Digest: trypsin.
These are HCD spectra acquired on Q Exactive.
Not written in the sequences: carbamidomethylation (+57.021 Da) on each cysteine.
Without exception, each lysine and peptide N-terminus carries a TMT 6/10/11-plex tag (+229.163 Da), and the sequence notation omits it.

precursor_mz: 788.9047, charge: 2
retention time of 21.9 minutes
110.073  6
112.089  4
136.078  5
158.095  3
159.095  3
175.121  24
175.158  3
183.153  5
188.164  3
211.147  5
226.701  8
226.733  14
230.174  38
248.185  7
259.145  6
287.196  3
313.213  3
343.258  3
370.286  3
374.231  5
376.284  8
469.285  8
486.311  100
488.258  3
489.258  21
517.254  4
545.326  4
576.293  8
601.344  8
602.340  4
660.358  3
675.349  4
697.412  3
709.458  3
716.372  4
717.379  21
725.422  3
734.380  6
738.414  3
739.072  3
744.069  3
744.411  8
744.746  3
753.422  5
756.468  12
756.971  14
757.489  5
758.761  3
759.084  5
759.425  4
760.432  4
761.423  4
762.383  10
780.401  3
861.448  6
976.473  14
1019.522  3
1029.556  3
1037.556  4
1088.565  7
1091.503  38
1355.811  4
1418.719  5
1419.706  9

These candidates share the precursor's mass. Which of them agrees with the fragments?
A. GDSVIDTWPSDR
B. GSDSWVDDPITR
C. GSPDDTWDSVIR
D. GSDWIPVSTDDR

Answer: B

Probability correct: 99%
Assigned peaks:
imm R-17	112.089
y1-17	158.095
imm W	159.095
y1	175.121
internal PI-28	183.153
internal PI	211.147
intact tag	230.174
y2-17	259.145
b1	287.196
b2	374.231
y4-17	469.285
y4	486.311
b3	489.258
b4	576.293
y5	601.344
y5+i	602.340
y6	716.372
a5	734.380
b5	762.383
p-17^2	780.401
b6	861.448
b7	976.473
y9	1088.565
b8	1091.503